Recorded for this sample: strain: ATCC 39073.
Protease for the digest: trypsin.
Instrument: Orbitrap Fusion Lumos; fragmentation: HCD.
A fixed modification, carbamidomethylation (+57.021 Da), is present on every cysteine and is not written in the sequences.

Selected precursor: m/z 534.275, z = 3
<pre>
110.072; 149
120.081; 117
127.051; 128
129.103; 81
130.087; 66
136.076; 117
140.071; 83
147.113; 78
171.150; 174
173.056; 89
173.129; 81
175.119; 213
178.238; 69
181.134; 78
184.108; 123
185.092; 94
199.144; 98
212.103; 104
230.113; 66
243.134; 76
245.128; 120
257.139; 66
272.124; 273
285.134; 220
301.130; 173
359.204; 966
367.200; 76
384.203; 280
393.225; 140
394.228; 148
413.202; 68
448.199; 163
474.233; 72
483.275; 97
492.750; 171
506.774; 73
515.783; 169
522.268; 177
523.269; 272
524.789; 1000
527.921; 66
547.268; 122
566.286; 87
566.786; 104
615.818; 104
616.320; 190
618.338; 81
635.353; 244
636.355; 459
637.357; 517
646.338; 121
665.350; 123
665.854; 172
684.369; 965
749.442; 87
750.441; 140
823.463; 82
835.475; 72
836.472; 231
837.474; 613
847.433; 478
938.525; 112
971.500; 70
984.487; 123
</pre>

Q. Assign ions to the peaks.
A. 110.07 [imm H] | 120.08 [imm F] | 136.08 [imm Y] | 173.06 [b(2)] | 175.12 [y(1)] | 245.13 [y(2)-NH3] | 272.12 [b(3)] | 359.20 [y(3)] | 384.20 [int. VFH] | 413.20 [int. LDPS] | 448.20 [int. FHY] | 474.23 [y(4)] | 483.28 [int. VVFH] | 492.75 [y(8)++] | 547.27 [int. VFHY] | 566.29 [y(9)++] | 566.79 [y(9)++ iso1] | 615.82 [y(10)++] | 665.35 [y(11)++] | 665.85 [y(11)++ iso1] | 684.37 [y(6)] | 847.43 [y(7)] | 984.49 [y(8)]

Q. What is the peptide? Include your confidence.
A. {"GDVVVFHYPLDPSR": "99%"}
Further peaks fit a co-eluting peptide: QTSILEAFR [z=2] - 230.11 [b(2)] | 393.23 [y(3)] | 522.27 [y(4)] | 635.35 [y(5)] | 835.48 [y(7)]